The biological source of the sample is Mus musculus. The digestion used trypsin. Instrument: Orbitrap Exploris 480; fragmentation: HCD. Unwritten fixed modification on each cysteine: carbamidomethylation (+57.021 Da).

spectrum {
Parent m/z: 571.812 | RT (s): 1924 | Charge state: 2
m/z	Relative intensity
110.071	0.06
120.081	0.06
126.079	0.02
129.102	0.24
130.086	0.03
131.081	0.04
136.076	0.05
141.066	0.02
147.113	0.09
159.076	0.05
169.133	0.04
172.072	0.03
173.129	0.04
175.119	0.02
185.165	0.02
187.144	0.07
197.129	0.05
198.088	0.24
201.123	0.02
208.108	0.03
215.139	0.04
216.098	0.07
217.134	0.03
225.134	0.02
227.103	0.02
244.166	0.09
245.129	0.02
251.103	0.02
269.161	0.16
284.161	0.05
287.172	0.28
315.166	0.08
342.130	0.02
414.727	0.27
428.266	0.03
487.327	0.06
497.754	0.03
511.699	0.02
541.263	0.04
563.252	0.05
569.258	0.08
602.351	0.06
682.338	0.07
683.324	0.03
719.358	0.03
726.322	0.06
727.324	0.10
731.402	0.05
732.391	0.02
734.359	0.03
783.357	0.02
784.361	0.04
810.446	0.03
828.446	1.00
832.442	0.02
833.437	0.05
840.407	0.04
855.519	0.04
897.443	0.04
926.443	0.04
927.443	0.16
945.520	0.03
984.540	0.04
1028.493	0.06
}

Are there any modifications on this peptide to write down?
None.

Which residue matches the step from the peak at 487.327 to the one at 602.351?
A residue mass of 115.027, that of aspartate (D), matches the observed gap of 115.024.

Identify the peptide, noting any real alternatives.
1. GTGVPEDGGLIK	probable, 90%

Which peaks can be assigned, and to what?
y1-H2O = 129.102 | y1-NH3 = 130.086 | a2 = 131.081 | b2-H2O = 141.066 | y1 = 147.113 | b2 = 159.076 | internal VP-CO = 169.133 | internal VP = 197.129 | b3-H2O = 198.088 | b3 = 216.098 | internal PE = 227.103 | a4 = 287.172 | b4 = 315.166 | internal PED = 342.130 | y8²⁺ = 414.727 | y5 = 487.327 | b6 = 541.263 | internal PEDGGL = 569.258 | y6 = 602.351 | y8 = 828.446 | y10 = 984.540

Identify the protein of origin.
Inner nuclear membrane protein Man1 (Lemd3, Q9WU40), residues 508 to 519.

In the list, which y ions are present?
y1, y5, y6, y8 and y10.

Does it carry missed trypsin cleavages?
The peptide contains none.

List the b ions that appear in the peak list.
b2, b3, b4 and b6.